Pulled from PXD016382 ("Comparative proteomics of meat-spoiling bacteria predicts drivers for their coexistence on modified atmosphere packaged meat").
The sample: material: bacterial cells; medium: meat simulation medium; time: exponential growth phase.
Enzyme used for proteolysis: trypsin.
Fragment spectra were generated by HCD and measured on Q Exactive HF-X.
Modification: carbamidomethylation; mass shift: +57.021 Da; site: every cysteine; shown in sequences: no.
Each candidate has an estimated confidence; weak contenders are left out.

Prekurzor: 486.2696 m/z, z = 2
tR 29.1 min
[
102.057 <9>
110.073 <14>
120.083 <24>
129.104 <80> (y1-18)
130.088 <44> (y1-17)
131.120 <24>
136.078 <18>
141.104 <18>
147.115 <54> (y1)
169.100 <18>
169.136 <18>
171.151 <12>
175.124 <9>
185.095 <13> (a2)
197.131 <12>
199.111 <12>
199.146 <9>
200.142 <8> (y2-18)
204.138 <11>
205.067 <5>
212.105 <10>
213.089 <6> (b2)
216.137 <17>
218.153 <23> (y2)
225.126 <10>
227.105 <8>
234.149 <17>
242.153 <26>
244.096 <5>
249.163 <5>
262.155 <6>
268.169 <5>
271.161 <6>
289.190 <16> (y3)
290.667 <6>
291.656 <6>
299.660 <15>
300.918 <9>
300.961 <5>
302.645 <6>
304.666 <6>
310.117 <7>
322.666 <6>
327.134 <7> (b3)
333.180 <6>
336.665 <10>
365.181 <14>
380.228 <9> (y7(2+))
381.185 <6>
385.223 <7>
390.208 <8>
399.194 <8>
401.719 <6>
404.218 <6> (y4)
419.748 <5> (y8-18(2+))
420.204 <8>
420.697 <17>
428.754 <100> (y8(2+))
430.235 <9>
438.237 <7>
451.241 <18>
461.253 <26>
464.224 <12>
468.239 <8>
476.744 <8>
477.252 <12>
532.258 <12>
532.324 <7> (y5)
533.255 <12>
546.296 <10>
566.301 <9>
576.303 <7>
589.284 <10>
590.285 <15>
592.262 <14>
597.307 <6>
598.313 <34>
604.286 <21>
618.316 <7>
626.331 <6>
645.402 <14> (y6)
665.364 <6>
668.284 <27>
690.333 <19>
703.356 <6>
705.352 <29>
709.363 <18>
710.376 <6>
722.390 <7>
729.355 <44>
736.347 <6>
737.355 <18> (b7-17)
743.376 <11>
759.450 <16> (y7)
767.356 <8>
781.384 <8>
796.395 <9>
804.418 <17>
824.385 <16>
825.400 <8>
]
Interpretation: DPNLKDAAK (99%)
Monoisotopic mass: 970.5084 Da
Cleavages seen: 8 of 8
Measured neutral mass: 970.525 Da
Peptide ends: one end was not made by the enzyme